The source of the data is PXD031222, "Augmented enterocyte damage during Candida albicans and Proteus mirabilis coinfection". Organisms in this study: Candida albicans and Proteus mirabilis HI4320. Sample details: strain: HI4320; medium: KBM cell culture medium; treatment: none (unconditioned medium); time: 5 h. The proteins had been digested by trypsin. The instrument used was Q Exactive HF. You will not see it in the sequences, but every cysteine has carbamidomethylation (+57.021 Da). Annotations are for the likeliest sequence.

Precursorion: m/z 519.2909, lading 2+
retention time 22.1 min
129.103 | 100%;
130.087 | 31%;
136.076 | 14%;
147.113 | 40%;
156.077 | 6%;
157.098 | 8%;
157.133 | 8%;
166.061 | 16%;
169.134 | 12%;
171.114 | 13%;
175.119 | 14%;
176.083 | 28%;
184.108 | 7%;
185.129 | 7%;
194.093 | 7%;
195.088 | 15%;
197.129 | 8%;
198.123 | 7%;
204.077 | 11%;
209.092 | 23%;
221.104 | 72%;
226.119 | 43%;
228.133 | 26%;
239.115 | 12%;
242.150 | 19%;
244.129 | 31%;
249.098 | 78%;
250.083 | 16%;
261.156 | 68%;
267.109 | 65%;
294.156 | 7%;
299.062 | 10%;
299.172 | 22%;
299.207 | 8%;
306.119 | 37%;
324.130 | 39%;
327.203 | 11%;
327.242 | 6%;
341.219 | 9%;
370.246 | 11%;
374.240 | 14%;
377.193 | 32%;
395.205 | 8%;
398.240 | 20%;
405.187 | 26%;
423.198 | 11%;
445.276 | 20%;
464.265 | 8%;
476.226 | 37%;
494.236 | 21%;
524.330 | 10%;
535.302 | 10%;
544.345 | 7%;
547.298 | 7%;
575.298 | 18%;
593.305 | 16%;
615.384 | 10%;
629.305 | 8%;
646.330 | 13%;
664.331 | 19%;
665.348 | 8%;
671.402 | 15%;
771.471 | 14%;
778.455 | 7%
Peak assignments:
mz,ion
147.11,y1
261.16,y2
374.24,y3
445.28,y4
544.35,y5
615.38,y6
771.47,y8
267.11,b2
324.13,b3
423.20,b4
494.24,b5
593.31,b6
129.10,y1-H2O
130.09,y1-NH3
244.13,y2-NH3
249.10,b2-H2O
306.12,b3-H2O
405.19,b4-H2O
476.23,b5-H2O
575.30,b6-H2O
646.33,b7-H2O
239.12,a2
395.21,a4
157.10,GV internal
157.13,AI-CO internal
171.11,VA internal
185.13,AI internal
195.09,HG internal
228.13,IN internal
242.15,AVA internal
294.16,HGV internal
299.17,AIN internal
327.20,GVAV internal
341.22,VAVA internal
398.24,VAIN internal
First choice: EHGVAVAINK
ID confidence: confident
Elemental formula: C45H76N14O14 | Precursor mass error: +0.7 ppm | Explained intensity: 67% | Backbone bonds with an ion: 8 of 9 | Measured neutral mass: 1036.567 Da